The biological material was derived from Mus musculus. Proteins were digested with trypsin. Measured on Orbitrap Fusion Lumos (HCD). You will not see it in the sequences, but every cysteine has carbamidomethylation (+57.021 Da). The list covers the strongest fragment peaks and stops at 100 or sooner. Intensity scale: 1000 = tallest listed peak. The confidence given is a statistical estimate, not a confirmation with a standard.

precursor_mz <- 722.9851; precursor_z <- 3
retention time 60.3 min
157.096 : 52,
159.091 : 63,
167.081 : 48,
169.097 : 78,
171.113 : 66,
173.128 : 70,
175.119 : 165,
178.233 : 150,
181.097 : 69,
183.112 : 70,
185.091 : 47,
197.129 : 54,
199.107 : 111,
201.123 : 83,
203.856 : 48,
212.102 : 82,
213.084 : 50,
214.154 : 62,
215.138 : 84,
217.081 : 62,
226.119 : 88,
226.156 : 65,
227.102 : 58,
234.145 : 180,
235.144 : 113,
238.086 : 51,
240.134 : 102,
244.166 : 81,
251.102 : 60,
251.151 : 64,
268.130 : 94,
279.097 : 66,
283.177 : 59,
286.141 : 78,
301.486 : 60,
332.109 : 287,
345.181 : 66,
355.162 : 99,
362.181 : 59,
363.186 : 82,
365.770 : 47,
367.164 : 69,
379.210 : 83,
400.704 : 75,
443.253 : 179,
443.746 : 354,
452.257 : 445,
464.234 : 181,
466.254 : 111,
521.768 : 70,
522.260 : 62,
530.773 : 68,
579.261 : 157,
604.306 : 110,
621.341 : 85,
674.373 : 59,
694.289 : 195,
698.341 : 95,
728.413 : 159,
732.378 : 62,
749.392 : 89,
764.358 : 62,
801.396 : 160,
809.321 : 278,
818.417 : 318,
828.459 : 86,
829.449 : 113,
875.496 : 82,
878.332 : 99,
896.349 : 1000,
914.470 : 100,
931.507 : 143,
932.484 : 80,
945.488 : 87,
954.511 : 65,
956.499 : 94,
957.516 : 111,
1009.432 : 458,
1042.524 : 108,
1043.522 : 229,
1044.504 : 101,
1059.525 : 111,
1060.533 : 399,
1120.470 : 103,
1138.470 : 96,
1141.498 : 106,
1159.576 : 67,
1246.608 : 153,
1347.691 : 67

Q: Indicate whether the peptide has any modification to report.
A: Yes, this peptide has phosphorylation on S8.

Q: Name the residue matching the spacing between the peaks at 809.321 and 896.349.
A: The two peaks differ by 87.028; this matches serine (S), residue mass 87.032.

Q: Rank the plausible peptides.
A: QLHIEGAS(ph)LELSDDDTESK (0.99)

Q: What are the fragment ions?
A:
173.128 internal-LS-CO
183.112 internal-LS-H2O
201.123 internal-LS
214.154 a2
217.081 internal-DT
234.145 y2
251.151 internal-LH
332.109 internal-DDT
345.181 y3-H2O
362.181 b3-NH3
363.186 y3
379.210 b3
443.253 internal-LELS
464.234 y4
466.254 b9-H3PO4^2+
530.773 b10-H3PO4^2+
579.261 y5
604.306 b5-NH3
621.341 b5
694.289 y6
732.378 b7-NH3
749.392 b7
809.321 y7
818.417 b8-H3PO4
878.332 y8-H2O
896.349 y8
931.507 b9-H3PO4
1009.432 y9
1060.533 b10-H3PO4
1120.470 y10-H2O
1138.470 y10
1141.498 b10-NH3

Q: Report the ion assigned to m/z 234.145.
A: The annotation at m/z 234.145 is y2, which stands for the last 2 residues (SK), charge 1+.

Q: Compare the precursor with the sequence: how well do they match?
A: Using the theoretical m/z of 722.9861, one obtains an error of -1.4 ppm.

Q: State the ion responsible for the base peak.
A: m/z 896.349 is y8: the last 8 residues (SDDDTESK), charge 1+.

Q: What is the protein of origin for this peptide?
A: Myosin-10 (Myh10, Q61879), residues 1945 to 1963.